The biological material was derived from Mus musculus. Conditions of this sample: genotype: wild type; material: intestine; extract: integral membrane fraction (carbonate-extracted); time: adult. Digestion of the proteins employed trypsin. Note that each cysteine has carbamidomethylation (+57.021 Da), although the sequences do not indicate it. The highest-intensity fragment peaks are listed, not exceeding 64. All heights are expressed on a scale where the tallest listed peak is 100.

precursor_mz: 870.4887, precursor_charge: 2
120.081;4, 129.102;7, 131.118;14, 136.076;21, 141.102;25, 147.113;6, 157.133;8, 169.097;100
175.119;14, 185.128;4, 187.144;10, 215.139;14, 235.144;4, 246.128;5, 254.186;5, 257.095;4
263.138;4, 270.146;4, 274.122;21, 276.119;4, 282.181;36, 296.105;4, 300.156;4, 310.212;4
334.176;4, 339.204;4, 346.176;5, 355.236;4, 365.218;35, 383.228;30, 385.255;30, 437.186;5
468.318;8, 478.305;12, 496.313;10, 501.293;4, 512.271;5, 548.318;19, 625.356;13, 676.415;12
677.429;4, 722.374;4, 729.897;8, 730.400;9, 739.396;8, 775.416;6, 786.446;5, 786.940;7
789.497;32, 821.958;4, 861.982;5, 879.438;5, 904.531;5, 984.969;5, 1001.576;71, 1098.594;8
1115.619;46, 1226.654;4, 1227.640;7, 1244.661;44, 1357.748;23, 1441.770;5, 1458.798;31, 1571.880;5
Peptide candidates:
* PAITLENPDIKYPLR (99%)
Mass error: +0.6 ppm
Specificity: one end was not made by the enzyme
Residues the ladder does not order: P13-L14
Labelled peaks: 175.12 = y1, 385.26 = y3, 548.32 = y4, 676.42 = y5, 789.50 = y6, 904.53 = y7, 1001.58 = y8, 501.29 = y8 2+, 1115.62 = y9, 1244.66 = y10, 1357.75 = y11, 1458.80 = y12, 729.90 = y12 2+, 1571.88 = y13, 786.45 = y13 2+, 821.96 = y14 2+, 169.10 = b2, 282.18 = b3, 383.23 = b4, 496.31 = b5, 625.36 = b6, 739.40 = b7, 1098.59 = y9-NH3, 1226.65 = y10-H2O, 1227.64 = y10-NH3, 1441.77 = y12-NH3, 365.22 = b4-H2O, 478.31 = b5-H2O, 722.37 = b7-NH3, 141.10 = a2, 254.19 = a3, 355.24 = a4, 468.32 = a5, 861.98 = parent-NH3 2+, 157.13 = internal AI-CO, 185.13 = internal AI, 187.14 = internal IT-CO, 215.14 = internal IT, 136.08 = immonium Y, 730.40 = y12 2+ M+1